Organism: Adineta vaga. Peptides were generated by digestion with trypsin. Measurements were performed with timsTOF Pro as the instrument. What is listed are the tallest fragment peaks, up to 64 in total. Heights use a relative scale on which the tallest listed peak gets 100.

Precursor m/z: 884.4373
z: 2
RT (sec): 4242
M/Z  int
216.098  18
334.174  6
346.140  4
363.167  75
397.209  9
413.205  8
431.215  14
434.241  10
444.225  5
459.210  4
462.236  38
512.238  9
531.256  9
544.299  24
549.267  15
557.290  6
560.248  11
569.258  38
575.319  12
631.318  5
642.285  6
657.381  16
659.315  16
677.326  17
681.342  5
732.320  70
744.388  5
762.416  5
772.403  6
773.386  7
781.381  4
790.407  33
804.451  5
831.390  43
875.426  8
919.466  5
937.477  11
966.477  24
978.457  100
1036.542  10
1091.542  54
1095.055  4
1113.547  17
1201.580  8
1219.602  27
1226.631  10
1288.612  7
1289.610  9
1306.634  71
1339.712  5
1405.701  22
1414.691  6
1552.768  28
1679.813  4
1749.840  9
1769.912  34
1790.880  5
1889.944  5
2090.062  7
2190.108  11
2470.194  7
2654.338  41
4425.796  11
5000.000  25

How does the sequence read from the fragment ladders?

Charge 2+ and m/z 884.4373 put the neutral mass of the precursor at 1766.860 Da.

Series: y; read from: C-terminus; start: water plus a proton (19.018):
y 397.209: +378.191 = an unresolved gap
y 512.238: +115.029 = D
y 569.258: +57.020 = G
y 732.320: +163.062 = Y
y 831.390: +99.070 = V
y 978.457: +147.067 = F
y 1091.542: +113.085 = L/I
y 1219.602: +128.060 = Q
y 1306.634: +87.032 = S
y 1405.701: +99.067 = V
y 1552.768: +147.067 = F
What remains between the final y ion and the whole peptide (MH+)? 215.10 = possibly N + T, or Q + S (order not shown)

b ions in order from the N-terminus, measured from a proton (1.007):
b2 216.098: +215.091 = possibly N + T, or Q + S (order not shown)
b3 363.167: +147.069 = F
b4 462.236: +99.069 = V
b5 549.267: +87.031 = S
b6 677.326: +128.059 = Q
b7 790.407: +113.081 = L/I
b8 937.477: +147.070 = F
b9 1036.542: +99.065 = V

Together the steps give {215.091}FVSQLFVYGD{378.191}, with each open stretch written as its mass. I and L are not distinguished.

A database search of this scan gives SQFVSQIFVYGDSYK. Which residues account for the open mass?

215.091 Da is SQ, whose residues add up to 215.091.
378.191 Da is SYK, whose residues add up to 378.190.
The whole peptide comes to 1766.852 Da, against 1766.860 measured.

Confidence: confident, 99%
Labelled peaks:
| m/z | ion |
|---|---|
| 397.209 | y3 |
| 512.238 | y4 |
| 569.258 | y5 |
| 732.320 | y6 |
| 831.390 | y7 |
| 978.457 | y8 |
| 1091.542 | y9 |
| 1219.602 | y10 |
| 1306.634 | y11 |
| 1405.701 | y12 |
| 1552.768 | y13 |
| 216.098 | b2 |
| 363.167 | b3 |
| 462.236 | b4 |
| 549.267 | b5 |
| 677.326 | b6 |
| 790.407 | b7 |
| 937.477 | b8 |
| 1036.542 | b9 |
| 1201.580 | y10-H2O |
| 1288.612 | y11-H2O |
| 1289.610 | y11-NH3 |
| 346.140 | b3-NH3 |
| 444.225 | b4-H2O |
| 531.256 | b5-H2O |
| 659.315 | b6-H2O |
| 772.403 | b7-H2O |
| 773.386 | b7-NH3 |
| 919.466 | b8-H2O |
| 434.241 | a4 |
| 762.416 | a7 |
| 875.426 | p-H2O^2 |
| 334.174 | int. FVS |